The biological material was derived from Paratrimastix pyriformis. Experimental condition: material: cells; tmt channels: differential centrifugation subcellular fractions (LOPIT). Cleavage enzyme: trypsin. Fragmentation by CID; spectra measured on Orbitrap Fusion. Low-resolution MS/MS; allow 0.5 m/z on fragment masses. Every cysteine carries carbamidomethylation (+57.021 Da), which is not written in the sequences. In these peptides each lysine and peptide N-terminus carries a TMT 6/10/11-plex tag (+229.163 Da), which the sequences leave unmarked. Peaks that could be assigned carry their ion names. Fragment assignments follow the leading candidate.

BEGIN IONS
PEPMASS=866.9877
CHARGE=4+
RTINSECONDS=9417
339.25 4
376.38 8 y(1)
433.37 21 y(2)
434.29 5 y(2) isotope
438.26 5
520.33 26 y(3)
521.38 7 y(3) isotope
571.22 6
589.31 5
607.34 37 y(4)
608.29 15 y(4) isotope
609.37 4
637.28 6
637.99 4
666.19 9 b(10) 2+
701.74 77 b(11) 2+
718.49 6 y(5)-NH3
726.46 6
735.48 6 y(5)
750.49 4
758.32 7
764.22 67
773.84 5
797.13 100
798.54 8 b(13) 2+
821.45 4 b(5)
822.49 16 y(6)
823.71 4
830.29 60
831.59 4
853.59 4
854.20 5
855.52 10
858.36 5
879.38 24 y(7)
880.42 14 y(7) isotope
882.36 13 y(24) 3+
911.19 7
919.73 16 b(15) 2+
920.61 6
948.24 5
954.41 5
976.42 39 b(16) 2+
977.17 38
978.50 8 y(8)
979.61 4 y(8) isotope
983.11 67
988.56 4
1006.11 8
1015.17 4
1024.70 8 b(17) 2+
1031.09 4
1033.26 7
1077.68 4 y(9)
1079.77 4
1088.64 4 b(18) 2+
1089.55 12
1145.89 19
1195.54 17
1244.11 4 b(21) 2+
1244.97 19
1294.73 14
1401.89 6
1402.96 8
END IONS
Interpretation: LMTVFHTVDGAPPIELPQIVVVGSQSSGK (0.99)
Modified residues: only the fixed ones; Calculated monoisotopic mass: 3463.9155 Da; Matched intensity: 40%; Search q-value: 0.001; Source protein: Dynamin-related protein (PAPYR_10702, A0ABQ8U805); Precursor neutral mass: 3463.922 Da